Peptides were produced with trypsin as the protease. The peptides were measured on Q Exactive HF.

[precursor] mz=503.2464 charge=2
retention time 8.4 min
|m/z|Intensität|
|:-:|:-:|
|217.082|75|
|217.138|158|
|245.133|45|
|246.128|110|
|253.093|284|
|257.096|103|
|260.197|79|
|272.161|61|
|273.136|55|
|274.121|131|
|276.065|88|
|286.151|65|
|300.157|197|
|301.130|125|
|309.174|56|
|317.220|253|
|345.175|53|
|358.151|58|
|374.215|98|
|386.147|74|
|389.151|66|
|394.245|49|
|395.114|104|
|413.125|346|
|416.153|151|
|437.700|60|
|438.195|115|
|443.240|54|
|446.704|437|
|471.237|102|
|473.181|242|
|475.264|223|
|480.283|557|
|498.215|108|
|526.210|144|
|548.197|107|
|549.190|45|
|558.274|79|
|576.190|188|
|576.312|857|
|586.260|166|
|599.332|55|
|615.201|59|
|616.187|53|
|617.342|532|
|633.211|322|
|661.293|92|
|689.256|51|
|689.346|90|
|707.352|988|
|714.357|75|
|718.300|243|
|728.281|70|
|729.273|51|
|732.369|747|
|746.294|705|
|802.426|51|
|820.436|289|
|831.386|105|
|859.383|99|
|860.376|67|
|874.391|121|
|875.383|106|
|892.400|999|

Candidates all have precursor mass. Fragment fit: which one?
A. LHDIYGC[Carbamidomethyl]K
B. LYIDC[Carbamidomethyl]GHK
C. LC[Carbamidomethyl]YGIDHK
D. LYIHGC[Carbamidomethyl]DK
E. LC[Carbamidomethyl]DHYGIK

Candidate E, LC[Carbamidomethyl]DHYGIK. Compare the matched b and y ions: 3 for A, 3 for B, 5 for C, 3 for D and 13 for E.

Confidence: 0.99
Peaks accounted for: 260.197 [y2 +IK] | 317.220 [y3 +G] | 480.283 [y4 +Y] | 617.342 [y5 +H] | 309.174 [y5^2] | 732.369 [y6 +D] | 892.400 [y7 +C[Carbamidomethyl]] | 446.704 [y7^2] | 274.121 [b2 +LC[Carbamidomethyl]] | 389.151 [b3 +D] | 526.210 [b4 +H] | 746.294 [b6 +YG] | 859.383 [b7 +I] | 714.357 [y6-H2O] | 874.391 [y7-H2O] | 437.700 [y7-H2O^2] | 438.195 [y7-NH3^2] | 728.281 [b6-H2O] | 246.128 [a2] | 498.215 [a4] | 718.300 [a6] | 831.386 [a7] | 253.093 [DH internal] | 273.136 [HY-CO internal] | 276.065 [C[Carbamidomethyl]D internal] | 301.130 [HY internal] | 358.151 [HYG internal] | 413.125 [C[Carbamidomethyl]DH internal] | 471.237 [HYGI internal] | 473.181 [DHYG internal] | 576.190 [C[Carbamidomethyl]DHY internal]